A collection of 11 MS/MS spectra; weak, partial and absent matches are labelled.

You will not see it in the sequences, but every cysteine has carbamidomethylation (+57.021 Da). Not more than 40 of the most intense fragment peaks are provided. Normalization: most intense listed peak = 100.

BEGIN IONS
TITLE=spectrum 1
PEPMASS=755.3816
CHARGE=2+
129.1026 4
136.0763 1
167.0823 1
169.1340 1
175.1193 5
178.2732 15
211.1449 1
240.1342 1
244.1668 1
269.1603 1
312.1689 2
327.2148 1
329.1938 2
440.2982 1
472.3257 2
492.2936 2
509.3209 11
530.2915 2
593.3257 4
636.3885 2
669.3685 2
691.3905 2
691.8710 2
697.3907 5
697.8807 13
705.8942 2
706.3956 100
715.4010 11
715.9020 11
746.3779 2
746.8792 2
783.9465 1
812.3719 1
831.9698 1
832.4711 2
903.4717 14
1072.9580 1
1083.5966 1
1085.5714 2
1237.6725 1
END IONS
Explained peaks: -
Shortlist: not identified

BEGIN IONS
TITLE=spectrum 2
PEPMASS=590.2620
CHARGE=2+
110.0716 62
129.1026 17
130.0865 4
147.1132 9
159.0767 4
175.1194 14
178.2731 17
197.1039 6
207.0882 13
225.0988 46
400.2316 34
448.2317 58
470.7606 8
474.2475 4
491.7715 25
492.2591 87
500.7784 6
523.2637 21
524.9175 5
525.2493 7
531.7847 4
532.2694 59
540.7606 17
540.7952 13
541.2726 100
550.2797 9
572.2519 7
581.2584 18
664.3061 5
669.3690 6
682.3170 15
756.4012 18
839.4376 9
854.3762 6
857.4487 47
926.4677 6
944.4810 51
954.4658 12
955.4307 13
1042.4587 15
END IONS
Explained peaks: 175.1194 [y1 +R] | 400.2316 [y3 +PQ] | 854.3762 [y7] | 955.4307 [y8 +T] | 1042.4587 [y9 +S] | 225.0988 [b2 +HS] | 669.3690 [y6-H3PO4] | 756.4012 [y7-H3PO4] | 857.4487 [y8-H3PO4] | 944.4810 [y9-H3PO4] | 207.0882 [b2-H2O] | 682.3170 [b7-H3PO4] | 197.1039 [a2] | 541.2726 [precursor-H3PO4²⁺] | 581.2584 [precursor-H2O²⁺] | 110.0716 [imm H]
Shortlist:
- HSTSSLS[Phospho]PQR, 65%
- HSTS[Phospho]SLSPQR, 15%
- HSTSS[Phospho]LSPQR, 15%
These differ only in where the modification sits.

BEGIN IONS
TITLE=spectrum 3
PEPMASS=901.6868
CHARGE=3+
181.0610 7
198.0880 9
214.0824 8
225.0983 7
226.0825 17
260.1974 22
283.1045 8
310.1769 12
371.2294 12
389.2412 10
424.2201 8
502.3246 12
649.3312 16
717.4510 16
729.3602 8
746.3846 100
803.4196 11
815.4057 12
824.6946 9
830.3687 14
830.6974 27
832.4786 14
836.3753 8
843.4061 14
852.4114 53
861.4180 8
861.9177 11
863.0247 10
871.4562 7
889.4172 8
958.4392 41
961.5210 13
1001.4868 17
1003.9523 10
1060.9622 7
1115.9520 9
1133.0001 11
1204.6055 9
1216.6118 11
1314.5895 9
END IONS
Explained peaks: -
Shortlist: unassigned

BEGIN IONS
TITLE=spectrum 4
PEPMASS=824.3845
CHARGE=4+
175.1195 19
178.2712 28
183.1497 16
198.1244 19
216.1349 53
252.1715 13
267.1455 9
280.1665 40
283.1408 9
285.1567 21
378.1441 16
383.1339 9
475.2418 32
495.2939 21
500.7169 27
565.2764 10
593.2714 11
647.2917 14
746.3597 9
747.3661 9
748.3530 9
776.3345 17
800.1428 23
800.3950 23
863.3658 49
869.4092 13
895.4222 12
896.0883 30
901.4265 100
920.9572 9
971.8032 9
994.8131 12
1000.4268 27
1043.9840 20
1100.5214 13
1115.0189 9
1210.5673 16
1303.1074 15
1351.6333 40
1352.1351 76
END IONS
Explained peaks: 175.1195 [y1 +R] | 475.2418 [y3 +YH] | 647.2917 [y5 +GD] | 776.3345 [y6 +E] | 863.3658 [y7 +S] | 1000.4268 [y8 +H] | 500.7169 [y8²⁺] | 1043.9840 [y19²⁺] | 1100.5214 [y20²⁺ +L] | 1210.5673 [y22²⁺ +GY] | 1303.1074 [y24²⁺ +GQ] | 1351.6333 [y25²⁺ +P] | 901.4265 [y25³⁺] | 216.1349 [b2 +SK] | 383.1339 [b3 +S[Phospho]] | 593.2714 [b5 +PI] | 748.3530 [b14²⁺] | 198.1244 [b2-H2O] | 285.1567 [b3-H3PO4] | 495.2939 [b5-H3PO4] | 565.2764 [a5] | 283.1408 [int PGQ] | 378.1441 [int S[Phospho]PI] | 1352.1351 [y25²⁺ M+1]
Shortlist:
- SKS[Phospho]PIPGQGYLGTERPSSVSSVHSEGDYHR, 90%
- S[Phospho]KSPIPGQGYLGTERPSSVSSVHSEGDYHR, 5%
These differ only in where the modification sits.
Intensity explained: 71%

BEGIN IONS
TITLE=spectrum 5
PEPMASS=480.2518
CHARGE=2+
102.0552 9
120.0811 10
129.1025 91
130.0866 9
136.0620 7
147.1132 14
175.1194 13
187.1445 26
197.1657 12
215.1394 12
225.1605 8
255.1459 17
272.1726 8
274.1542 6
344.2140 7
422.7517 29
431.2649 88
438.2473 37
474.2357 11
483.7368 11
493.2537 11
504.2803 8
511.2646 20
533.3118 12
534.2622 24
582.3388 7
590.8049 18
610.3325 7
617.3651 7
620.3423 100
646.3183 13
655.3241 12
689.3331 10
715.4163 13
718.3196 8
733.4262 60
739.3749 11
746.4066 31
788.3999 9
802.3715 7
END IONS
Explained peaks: -
Shortlist: unknown

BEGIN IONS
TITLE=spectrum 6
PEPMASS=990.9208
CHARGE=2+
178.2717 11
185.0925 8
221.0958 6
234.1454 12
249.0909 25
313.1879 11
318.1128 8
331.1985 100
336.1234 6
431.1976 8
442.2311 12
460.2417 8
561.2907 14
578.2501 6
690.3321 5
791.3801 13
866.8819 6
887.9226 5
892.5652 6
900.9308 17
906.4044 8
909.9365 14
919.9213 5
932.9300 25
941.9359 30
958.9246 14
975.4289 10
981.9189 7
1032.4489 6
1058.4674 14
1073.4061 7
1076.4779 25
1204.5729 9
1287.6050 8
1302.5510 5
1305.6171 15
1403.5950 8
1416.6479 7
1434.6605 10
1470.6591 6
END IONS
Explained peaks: 234.1454 [y2 +SK] | 331.1985 [y3 +P] | 460.2417 [y4 +E] | 561.2907 [y5 +T] | 690.3321 [y6 +E] | 791.3801 [y7 +T] | 906.4044 [y8 +D] | 1073.4061 [y9 +S[Phospho]] | 1302.5510 [y11 +KT] | 1403.5950 [y12 +T] | 866.8819 [y15²⁺ +SLE] | 249.0909 [b2 +M[Oxidation]T] | 336.1234 [b3 +S] | 578.2501 [b5 +LE] | 313.1879 [y3-H2O] | 442.2311 [y4-H2O] | 975.4289 [y9-H3PO4] | 1076.4779 [y10-H3PO4] | 1204.5729 [y11-H3PO4] | 1305.6171 [y12-H3PO4] | 1434.6605 [y13-H3PO4] | 185.0925 [b2-CH4SO] | 318.1128 [b3-H2O] | 431.1976 [b4-H2O] | 221.0958 [a2] | 941.9359 [precursor-H3PO4²⁺] | 958.9246 [precursor-CH4SO²⁺] | 981.9189 [precursor-H2O²⁺]
Shortlist:
- M[Oxidation]TSLETKTS[Phospho]DTETEPSK, 95%
Intensity explained: 76%

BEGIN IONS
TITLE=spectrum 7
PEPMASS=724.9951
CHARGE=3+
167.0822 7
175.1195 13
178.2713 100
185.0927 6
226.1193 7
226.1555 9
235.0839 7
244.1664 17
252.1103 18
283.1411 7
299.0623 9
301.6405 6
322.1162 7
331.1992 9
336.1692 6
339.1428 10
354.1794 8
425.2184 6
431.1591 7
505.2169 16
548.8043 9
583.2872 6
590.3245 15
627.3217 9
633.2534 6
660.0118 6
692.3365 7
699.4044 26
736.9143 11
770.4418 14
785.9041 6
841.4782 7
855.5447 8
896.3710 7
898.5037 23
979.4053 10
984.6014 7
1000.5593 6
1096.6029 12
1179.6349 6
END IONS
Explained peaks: 244.1664 [y2 +PK] | 331.1992 [y3 +S] | 699.4044 [y7] | 770.4418 [y8 +A] | 841.4782 [y9 +A] | 898.5037 [y10 +G] | 1096.6029 [y12 +PT] | 548.8043 [y12²⁺] | 785.9041 [y16²⁺] | 252.1103 [b2 +NH] | 339.1428 [b3 +S] | 896.3710 [b8] | 226.1555 [y2-H2O] | 1179.6349 [y13-H3PO4] | 590.3245 [y13-H3PO4²⁺] | 736.9143 [y16-H3PO4²⁺] | 235.0839 [b2-NH3] | 322.1162 [b3-NH3] | 505.2169 [b5-H3PO4] | 301.6405 [b6-H3PO4²⁺] | 979.4053 [b9-H3PO4] | 692.3365 [precursor-H3PO4³⁺] | 167.0822 [int SP-H2O] | 185.0927 [int SP]
Shortlist:
- NHSPS[Phospho]PPVT[Phospho]PTGAAPSLASPK, 95%
Intensity explained: 56%

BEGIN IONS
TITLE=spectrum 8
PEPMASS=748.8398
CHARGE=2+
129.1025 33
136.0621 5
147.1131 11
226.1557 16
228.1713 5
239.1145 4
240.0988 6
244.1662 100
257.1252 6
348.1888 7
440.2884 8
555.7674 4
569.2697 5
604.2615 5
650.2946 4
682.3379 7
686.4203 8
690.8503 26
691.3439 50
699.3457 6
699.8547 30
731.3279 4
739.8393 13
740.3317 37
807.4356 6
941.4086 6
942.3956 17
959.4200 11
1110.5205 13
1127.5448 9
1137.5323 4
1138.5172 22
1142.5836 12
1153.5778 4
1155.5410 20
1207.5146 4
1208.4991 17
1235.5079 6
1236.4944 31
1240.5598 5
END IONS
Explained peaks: -
Shortlist: none found

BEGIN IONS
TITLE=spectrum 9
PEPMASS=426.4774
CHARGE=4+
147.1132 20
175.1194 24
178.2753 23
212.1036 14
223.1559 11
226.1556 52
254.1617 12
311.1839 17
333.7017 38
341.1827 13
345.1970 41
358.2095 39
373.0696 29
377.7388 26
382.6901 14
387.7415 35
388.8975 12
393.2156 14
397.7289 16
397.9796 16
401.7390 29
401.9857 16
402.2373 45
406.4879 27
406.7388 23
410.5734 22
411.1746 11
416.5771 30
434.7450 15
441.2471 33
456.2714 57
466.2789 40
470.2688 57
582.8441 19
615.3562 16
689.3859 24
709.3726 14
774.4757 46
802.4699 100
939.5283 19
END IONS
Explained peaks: -
Shortlist: no reliable match

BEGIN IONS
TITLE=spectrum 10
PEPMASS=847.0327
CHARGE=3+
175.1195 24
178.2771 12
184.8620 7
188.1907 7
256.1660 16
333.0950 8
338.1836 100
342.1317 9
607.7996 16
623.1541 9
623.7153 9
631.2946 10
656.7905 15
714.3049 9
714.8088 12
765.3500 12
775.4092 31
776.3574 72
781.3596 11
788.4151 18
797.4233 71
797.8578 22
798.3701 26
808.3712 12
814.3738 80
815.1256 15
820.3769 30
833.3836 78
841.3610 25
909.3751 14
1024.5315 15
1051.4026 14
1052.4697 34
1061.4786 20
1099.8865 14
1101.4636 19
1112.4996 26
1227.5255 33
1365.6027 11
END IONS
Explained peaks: -
Shortlist: unassigned

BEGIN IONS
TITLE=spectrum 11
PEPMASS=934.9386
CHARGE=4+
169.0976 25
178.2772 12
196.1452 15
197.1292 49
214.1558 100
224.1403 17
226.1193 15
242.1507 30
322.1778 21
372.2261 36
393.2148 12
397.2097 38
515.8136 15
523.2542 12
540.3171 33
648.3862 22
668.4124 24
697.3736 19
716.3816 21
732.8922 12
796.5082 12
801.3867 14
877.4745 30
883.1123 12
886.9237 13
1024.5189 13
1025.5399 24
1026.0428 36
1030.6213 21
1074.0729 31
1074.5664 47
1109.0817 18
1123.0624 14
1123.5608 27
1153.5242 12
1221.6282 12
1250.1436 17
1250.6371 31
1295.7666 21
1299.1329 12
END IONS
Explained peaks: -
Shortlist: none found

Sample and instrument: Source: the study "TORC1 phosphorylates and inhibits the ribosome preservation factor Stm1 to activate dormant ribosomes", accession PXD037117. The study's record names Saccharomyces cerevisiae and Homo sapiens. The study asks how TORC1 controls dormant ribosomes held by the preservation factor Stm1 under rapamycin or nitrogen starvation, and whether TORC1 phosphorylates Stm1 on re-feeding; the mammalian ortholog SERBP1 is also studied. The mass spectrometer was Orbitrap Fusion Lumos.